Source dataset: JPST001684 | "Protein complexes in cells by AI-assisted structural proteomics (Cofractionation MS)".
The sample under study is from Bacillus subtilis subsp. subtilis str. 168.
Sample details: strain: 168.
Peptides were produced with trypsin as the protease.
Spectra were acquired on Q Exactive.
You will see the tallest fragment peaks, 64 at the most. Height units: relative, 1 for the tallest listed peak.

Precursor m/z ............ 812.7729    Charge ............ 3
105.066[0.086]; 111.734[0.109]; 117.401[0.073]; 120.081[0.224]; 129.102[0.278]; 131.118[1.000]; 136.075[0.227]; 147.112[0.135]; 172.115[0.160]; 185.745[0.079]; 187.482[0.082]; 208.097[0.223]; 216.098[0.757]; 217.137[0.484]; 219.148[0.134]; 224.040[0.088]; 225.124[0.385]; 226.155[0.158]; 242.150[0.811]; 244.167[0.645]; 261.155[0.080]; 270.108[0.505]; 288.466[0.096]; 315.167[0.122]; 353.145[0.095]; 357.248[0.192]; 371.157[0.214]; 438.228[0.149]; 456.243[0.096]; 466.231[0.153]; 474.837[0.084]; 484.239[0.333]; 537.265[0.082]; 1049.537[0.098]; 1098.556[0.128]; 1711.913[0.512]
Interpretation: LQPGDTLPVYVQHNQNFKLPK
Conf.: 0.90
Competing matches: none found
Elemental formula: C112H174N30O31
Calculated monoisotopic mass: 2435.2961 Da
Bond coverage: 6 of 20
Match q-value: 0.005
Protein: Sulfite reductase [NADPH] flavoprotein alpha-component (cysJ, O32214)
Protein positions: 435-455
Taxon: Bacillus subtilis
Neutral mass: 2435.297 Da
What each peak is:
ion	m/z
b2	242.150
y2	244.167
y14	1711.913
PGD internal	270.108
b2-17	225.124
PGDTL internal	484.239
y1-18	129.102
imm Y	136.075
imm F	120.081
PGDT internal	371.157
y3	357.248
y2-18	226.155
y1	147.112
y18^2	1049.537